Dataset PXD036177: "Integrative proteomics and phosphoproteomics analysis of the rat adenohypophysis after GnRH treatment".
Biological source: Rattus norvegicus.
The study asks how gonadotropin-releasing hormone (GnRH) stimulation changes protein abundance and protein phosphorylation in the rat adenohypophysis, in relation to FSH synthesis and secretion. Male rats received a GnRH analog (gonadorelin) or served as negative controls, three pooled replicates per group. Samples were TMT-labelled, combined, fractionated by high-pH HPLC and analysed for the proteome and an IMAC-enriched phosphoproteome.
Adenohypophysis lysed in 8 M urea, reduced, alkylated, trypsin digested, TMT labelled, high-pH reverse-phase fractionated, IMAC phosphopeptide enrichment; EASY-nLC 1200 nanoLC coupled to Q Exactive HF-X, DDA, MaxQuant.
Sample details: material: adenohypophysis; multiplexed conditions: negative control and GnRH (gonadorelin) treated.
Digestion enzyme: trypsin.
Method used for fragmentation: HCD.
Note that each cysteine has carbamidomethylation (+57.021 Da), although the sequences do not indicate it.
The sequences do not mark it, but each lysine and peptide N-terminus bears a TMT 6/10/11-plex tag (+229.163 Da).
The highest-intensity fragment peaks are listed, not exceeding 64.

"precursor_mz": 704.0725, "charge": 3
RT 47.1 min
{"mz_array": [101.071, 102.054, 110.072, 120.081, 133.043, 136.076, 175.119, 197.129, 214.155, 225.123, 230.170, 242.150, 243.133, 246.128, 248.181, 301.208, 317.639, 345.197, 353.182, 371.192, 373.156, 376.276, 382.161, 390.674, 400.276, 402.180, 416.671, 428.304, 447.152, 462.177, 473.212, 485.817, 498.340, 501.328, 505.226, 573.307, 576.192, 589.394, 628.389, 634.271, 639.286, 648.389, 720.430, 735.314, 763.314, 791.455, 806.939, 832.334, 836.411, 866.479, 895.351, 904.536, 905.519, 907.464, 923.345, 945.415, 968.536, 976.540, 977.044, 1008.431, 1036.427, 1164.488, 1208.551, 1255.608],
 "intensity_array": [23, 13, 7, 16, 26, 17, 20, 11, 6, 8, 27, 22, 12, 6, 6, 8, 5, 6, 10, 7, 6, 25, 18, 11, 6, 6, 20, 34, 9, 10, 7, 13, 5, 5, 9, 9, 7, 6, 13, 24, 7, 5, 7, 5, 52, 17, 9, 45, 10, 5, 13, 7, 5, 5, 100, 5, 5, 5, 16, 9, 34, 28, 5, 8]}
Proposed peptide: AVTFFTEDDKPLLR
Posterior probability: 99%
Runners-up: nothing close
Molecular formula: C92[13C]8H158N20[15N]2O27
Calculated mass: 2109.1876 Da
Intensity explained: 19%
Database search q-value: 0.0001
Measured neutral mass: 2109.196 Da
Order taken from the database: F5-D8, P11-L13
Annotation: 102.054 imm(E), 120.081 imm(F), 175.119 y1, 230.170 intact tag, 301.208 b1, 400.276 b2, 428.304 y5++, 485.817 y6++, 498.340 y4, 501.328 b3, 648.389 b4, 806.939 b10++, 1255.608 b9